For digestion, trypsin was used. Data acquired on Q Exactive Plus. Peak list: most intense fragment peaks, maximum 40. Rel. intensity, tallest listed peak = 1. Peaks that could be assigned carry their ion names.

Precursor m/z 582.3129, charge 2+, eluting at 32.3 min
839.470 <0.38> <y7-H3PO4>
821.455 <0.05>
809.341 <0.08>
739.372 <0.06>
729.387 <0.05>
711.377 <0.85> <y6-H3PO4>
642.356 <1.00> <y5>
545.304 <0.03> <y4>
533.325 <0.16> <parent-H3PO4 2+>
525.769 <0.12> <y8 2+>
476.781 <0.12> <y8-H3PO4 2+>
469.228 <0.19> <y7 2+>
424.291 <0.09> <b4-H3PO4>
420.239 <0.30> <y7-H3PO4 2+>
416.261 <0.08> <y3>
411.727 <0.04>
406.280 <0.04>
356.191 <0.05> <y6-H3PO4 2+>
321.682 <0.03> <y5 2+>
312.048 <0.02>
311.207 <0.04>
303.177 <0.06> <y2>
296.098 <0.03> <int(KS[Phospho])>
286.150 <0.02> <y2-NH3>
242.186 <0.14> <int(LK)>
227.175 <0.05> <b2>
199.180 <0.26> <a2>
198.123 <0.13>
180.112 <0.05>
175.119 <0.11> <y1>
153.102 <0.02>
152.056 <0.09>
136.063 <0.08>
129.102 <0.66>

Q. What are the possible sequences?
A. ILKS[Phospho]PEIQR
Certainty: confident

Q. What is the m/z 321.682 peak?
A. m/z 321.682 represents y5 2+, namely the last 5 residues (PEIQR), charge 2+.

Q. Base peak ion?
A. The signal at m/z 642.356 is annotated y5: the last 5 residues (PEIQR), charge 1+.

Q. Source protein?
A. Large ribosomal subunit protein uL4 (RPL4, P36578), residues 292 to 300.